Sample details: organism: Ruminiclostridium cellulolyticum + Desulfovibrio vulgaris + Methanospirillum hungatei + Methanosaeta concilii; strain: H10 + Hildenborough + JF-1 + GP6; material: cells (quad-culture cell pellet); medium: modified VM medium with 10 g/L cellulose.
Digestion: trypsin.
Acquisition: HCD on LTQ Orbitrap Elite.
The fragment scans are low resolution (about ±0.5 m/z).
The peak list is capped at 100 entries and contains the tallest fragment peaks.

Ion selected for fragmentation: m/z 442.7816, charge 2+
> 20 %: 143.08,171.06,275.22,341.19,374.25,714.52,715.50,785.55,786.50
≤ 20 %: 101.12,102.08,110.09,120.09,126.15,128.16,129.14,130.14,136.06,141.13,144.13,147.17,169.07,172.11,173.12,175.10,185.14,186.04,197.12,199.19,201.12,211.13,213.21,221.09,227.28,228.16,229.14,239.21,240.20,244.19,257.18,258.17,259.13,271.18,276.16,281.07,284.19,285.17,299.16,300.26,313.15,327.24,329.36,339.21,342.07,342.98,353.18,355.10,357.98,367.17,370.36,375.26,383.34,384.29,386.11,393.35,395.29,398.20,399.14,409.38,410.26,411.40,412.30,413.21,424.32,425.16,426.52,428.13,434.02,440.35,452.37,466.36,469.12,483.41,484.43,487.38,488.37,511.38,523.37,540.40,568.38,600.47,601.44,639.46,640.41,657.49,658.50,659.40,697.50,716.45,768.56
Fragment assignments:
y1 +K 147.17
y2 +Q 275.22
y3 +V 374.25
y4 +L 487.38
y5 +L 600.47
y6 +G 657.49
y7 +G 714.52
y8 +A 785.55
b2 +VA 171.06
b3 +G 228.16
b5 +GL 398.20
b6 +L 511.38
y1-H2O 129.14
y2-NH3 258.17
y7-NH3 697.50
a2 143.08
y2-H2O or a4 257.18
y3 iso1 375.26
y4 iso1 488.37
y5 iso1 601.44
y6 iso1 658.50
y7 iso1 715.50
y8 iso1 786.50
Best hit: VAGGLLVQK - very high
Modified residues: none; Molecular formula: C40H73N11O11; Theoretical neutral mass: 883.5491 Da; Share of listed intensity explained: 64%; Bond coverage: 8 of 8; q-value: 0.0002; Source protein: Bifunctional purine biosynthesis protein PurH (purH, B8I490); Neutral mass: 883.549 Da; Order not shown by the fragments: none